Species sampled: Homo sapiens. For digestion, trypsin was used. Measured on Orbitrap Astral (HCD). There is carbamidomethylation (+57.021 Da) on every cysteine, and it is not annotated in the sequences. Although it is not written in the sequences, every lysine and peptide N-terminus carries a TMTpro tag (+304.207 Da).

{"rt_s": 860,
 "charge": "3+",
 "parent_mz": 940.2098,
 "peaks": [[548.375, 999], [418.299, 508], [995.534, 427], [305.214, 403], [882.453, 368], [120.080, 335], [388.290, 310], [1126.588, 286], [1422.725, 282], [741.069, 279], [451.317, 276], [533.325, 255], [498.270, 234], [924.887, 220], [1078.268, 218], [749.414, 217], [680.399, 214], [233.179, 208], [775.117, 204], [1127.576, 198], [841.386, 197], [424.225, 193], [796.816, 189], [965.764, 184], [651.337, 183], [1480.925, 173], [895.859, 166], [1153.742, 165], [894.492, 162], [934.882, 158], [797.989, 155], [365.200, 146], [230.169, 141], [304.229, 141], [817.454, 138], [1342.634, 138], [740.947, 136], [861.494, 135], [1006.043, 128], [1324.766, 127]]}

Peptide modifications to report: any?
None to report.

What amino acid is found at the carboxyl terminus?
It is lysine (K).

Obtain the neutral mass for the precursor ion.
2817.608 Da = 3 × (m/z − 1.00728).

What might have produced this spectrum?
{"IDFSDIMVLGDINTKPK": "high, 99%"}

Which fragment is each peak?
immonium F 120.080 | tag ion 305.214 | b1 418.299 | y1 451.317 | b2 533.325 | y2 548.375 | b3 680.399 | y8^2 740.947 | b4-H2O 749.414 | b5 882.453 | b6 995.534 | b7 1126.588 | y8 1480.925